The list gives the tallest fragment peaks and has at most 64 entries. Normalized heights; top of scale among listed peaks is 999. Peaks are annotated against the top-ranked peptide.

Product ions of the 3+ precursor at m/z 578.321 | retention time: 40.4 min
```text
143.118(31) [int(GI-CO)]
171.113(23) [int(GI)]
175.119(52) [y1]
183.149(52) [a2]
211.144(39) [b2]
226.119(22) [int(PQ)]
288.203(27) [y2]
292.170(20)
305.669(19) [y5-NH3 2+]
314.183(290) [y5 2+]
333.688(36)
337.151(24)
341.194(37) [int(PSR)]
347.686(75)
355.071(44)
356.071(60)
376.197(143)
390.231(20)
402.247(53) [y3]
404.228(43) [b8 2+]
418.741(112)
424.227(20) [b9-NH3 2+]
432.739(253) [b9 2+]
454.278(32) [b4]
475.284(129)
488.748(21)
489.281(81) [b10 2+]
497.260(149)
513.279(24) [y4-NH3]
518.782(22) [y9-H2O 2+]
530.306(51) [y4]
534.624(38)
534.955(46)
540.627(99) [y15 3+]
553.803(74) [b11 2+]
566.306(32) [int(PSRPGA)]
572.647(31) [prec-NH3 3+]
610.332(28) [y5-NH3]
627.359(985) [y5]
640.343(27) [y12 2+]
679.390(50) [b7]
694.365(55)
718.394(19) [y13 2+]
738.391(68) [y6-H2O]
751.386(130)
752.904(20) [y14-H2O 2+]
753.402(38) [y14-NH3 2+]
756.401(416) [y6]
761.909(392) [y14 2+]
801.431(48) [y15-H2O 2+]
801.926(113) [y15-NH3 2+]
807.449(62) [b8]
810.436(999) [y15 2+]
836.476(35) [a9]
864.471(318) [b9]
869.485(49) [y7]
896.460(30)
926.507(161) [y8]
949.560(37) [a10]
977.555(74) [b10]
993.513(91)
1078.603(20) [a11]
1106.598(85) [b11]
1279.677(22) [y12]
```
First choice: LPSRPGAQGIEPQNLR (secure)
Calculated mass: 1731.9380 Da; Share of listed intensity explained: 82%; Bonds covered: 13 of 15; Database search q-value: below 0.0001; Observed mass: 1731.941 Da

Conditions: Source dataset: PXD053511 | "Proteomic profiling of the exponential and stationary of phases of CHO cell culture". The biological source of the sample is Cricetulus griseus. Conditions of this sample: strain: CHO-K1GS (non-antibody producing); material: cell pellet; medium: CD FortiCHO with 4 mM L-glutamine; treatment: cycloheximide before harvest; dose: 100 µg/ml for 5 min; time: 96 h (exponential phase). Digest: trypsin. Acquired on Orbitrap Eclipse with HCD.